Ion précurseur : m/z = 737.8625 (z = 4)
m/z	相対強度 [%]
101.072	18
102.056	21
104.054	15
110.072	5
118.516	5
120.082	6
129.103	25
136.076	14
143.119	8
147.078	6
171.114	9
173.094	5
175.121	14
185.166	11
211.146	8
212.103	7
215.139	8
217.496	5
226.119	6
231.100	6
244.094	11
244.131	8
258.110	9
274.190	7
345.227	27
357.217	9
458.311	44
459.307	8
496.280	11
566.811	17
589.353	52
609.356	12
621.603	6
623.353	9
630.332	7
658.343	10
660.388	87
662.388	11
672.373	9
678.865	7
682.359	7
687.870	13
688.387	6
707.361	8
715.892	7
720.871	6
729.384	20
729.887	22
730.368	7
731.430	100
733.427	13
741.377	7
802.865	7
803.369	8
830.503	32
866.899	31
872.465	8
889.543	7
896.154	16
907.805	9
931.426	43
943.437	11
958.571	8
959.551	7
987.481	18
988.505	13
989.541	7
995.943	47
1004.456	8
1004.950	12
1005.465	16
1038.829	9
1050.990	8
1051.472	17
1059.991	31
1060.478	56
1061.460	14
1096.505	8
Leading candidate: DKLEATTLDMADHYQEEQVAAMLAVR
Estimated confidence: 0.98
Modifications: none
Formula: C125H202N34O44S2
Theoretical neutral mass: 2947.4056 Da
Intensity explained: 58%
Bonds covered: 16 of 25
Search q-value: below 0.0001
Measured neutral mass: 2947.421 Da
Assigned peaks: 175.12: y1; 274.19: y2; 345.23: y3; 458.31: y4; 589.35: y5; 660.39: y6; 731.43: y7; 830.50: y8; 958.57: y9; 244.13: b2; 357.22: b3; 658.34: b6; 872.47: b8; 802.87: b14 2+; 866.90: b15 2+; 931.43: b16 2+; 995.94: b17 2+; 1059.99: b18 2+; 226.12: b2-H2O; 741.38: b7-H2O; 1051.47: b18-NH3 2+; 143.12: internal VA-CO; 171.11: internal VA; 173.09: internal AT; 215.14: internal TL; 258.11: internal QE; 101.07: Q immonium; 102.06: E immonium; 104.05: M immonium; 110.07: H immonium; 136.08: Y immonium; 803.37: b14 2+ isotope

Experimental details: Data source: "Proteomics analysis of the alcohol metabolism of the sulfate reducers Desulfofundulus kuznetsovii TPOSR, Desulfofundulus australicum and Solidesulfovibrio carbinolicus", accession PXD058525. Conditions of this sample: material: cells; genotype: wild type; treatment: electron donor: methanol; dose: 20 mM; medium: sulfate basal medium with cobalt and vitamin B12; time: mid-exponential phase. Proteins were proteolysed with trypsin. Acquisition details: instrument Orbitrap Exploris 480, fragmentation HCD.